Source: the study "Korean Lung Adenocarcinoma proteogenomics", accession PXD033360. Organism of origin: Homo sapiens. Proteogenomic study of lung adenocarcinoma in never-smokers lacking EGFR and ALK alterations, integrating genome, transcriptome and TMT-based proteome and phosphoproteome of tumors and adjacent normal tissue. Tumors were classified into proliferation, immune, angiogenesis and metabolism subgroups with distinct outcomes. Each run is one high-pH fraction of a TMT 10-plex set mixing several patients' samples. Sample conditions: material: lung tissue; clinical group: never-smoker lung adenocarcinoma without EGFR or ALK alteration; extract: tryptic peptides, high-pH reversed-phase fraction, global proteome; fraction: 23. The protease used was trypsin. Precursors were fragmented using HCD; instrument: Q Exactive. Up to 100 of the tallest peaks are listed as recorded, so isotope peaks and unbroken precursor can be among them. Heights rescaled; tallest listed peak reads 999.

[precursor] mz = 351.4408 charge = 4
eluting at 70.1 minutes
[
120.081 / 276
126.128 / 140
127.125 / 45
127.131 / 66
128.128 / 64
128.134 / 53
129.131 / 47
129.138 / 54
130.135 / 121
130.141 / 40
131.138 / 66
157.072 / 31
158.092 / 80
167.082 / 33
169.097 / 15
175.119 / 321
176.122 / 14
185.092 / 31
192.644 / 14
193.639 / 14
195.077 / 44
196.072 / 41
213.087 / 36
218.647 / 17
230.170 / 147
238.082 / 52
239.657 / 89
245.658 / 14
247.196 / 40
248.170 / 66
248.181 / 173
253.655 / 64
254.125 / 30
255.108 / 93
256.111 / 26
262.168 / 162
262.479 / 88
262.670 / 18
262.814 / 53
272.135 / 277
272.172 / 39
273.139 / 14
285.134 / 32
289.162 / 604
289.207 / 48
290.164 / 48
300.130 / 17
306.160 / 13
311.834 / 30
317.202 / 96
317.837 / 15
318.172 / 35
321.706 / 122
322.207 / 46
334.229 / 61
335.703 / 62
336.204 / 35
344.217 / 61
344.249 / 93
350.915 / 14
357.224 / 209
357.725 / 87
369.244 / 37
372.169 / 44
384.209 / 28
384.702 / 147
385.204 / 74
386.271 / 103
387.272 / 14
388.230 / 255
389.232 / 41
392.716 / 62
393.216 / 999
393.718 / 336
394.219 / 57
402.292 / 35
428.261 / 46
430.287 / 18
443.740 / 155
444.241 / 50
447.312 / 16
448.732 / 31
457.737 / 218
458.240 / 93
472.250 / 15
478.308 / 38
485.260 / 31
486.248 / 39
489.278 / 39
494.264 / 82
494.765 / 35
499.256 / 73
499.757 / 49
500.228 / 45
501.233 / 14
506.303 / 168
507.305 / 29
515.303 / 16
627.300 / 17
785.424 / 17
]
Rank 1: [TMT6plex]-RHFDETVNR
Confidence in the match: firm
Not ruled out: n/a
PTMs: a TMT 6/10/11-plex tag on the N-terminus; Precursor mass error: +1.8 ppm; Matched intensity: 69%
Identified fragments:
m/z 120.081: F immonium
m/z 126.128: reporter ion
m/z 127.125: reporter ion
m/z 127.131: reporter ion
m/z 128.128: reporter ion
m/z 128.134: reporter ion
m/z 129.131: reporter ion
m/z 129.138: reporter ion
m/z 130.135: reporter ion
m/z 130.141: reporter ion
m/z 131.138: reporter ion
m/z 158.092: y1-NH3
m/z 175.119: y1
m/z 176.122: y1 iso1
m/z 193.639: b1++
m/z 230.170: tag ion
m/z 253.655: b2-NH3++
m/z 262.168: b2++
m/z 262.479: b4+++
m/z 262.670: b2++ iso1
m/z 262.814: b4+++ iso1
m/z 272.135: y2-NH3
m/z 273.139: y2-NH3 iso1
m/z 285.134: internal-HF
m/z 289.162: y2
m/z 290.164: y2 iso1
m/z 335.703: b3++
m/z 336.204: b3++ iso1
m/z 384.209: b4-H2O++
m/z 384.702: b4-NH3++
m/z 385.204: b4-NH3++ iso1
m/z 386.271: b1
m/z 387.272: b1 iso1
m/z 388.230: y3
m/z 389.232: y3 iso1
m/z 393.216: b4++
m/z 393.718: b4++ iso1
m/z 394.219: b4++ iso2
m/z 448.732: b5-H2O++
m/z 457.737: b5++
m/z 458.240: b5++ iso1
m/z 472.250: y4-NH3
m/z 489.278: y4
m/z 499.256: b6-H2O++
m/z 499.757: b6-H2O++ iso1
m/z 506.303: b2-NH3
m/z 507.305: b2-NH3 iso1
m/z 785.424: b4